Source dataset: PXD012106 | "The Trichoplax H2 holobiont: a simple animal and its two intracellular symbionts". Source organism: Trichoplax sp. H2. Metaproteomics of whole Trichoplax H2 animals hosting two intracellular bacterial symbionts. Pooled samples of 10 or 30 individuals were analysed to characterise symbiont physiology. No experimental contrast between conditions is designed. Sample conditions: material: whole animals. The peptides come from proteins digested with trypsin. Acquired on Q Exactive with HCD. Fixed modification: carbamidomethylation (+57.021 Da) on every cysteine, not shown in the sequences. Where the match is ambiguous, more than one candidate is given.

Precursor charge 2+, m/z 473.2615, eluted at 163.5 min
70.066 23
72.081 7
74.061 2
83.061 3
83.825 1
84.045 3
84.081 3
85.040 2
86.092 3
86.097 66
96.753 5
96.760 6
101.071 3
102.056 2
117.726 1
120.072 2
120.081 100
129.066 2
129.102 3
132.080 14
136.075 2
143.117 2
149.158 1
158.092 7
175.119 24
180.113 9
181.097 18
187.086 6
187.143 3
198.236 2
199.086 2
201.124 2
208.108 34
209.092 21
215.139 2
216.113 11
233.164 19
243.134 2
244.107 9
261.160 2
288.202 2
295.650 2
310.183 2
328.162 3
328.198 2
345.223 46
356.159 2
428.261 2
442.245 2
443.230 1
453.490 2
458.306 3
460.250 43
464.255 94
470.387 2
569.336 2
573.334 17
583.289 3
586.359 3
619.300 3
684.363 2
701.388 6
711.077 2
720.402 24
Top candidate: QPFLDGLR (prob. 99%)
PTMs: none; Monoisotopic mass: 944.5080 Da; Error: +0.5 ppm; Backbone bonds with an ion: 6 of 7; Protein match: Aminopeptidase (TRIADDRAFT_63531, B3RHX6); Location: 523-530
Explained peaks: y1 175.119, y2 288.202, y3 345.223, y4 460.250, y5 573.334, y6 720.402, y1-NH3 158.092, y3-NH3 328.198, y4-H2O 442.245, b2-H2O 208.108, b2-NH3 209.092, b3-NH3 356.159, b5-H2O 583.289, a1 101.071, p-H2O 2+ 464.255, int. FL-CO 233.164, int. FL 261.160, immonium P 70.066, immonium Q-NH3 84.045, immonium L/I 86.097, immonium F 120.081